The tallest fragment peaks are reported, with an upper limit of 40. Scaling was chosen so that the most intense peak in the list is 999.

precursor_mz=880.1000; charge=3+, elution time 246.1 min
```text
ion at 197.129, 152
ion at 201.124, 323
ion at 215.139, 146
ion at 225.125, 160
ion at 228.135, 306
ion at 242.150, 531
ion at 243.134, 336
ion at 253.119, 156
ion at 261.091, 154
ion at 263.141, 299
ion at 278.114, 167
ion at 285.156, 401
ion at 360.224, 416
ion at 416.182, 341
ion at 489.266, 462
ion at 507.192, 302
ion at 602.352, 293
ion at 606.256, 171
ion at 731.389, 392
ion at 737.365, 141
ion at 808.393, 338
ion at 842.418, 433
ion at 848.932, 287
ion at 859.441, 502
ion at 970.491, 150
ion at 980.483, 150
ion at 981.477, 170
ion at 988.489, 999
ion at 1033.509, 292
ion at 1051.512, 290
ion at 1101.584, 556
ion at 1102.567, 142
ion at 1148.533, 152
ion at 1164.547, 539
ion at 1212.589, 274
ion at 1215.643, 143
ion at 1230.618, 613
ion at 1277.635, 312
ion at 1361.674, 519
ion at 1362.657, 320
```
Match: LNGLSSSVEYNIMELEQELENVK (99%)
Formula: C113H184N28O42S
Monoisotopic mass: 2637.2844 Da
Mass error: -2.3 ppm
Explained intensity: 67%
Protein: Limb region 1 protein homolog (LMBR1, Q8WVP7)
Species: Homo sapiens
Precursor neutral mass: 2637.278 Da
Residues the ladder does not order: L1-N2, L4-N11, N21-K23
Fragment matches: 201.124: int LS | 215.139: int EL-CO | 225.125: int EL-H2O | 228.135: b2 | 243.134: int EL | 261.091: int ME | 278.114: int YN | 285.156: b3 | 360.224: y3 | 489.266: y4 | 602.352: y5 | 731.389: y6 | 842.418: y7-NH3 | 859.441: y7 | 970.491: y8-H2O | 981.477: y16-H2O(2+) | 988.489: y8 | 1101.584: y9 | 1164.547: b11 | 1212.589: y10-H2O | 1230.618: y10 | 1277.635: b12 | 1361.674: y11

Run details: The sample derives from Homo sapiens. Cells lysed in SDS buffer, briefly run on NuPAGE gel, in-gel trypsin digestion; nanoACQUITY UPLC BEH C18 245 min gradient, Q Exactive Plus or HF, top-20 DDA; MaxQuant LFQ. Recorded for this sample: strain: OVISE; material: cultured cells; genotype: ARID1A mutant with tet-inducible wild-type ARID1A; treatment: doxycycline (ARID1A induction); dose: 1 µg/ml; time: 96 h; medium: RPMI 1640 with 10% fetal calf serum. Digestion enzyme: trypsin. MS/MS fragmentation: HCD.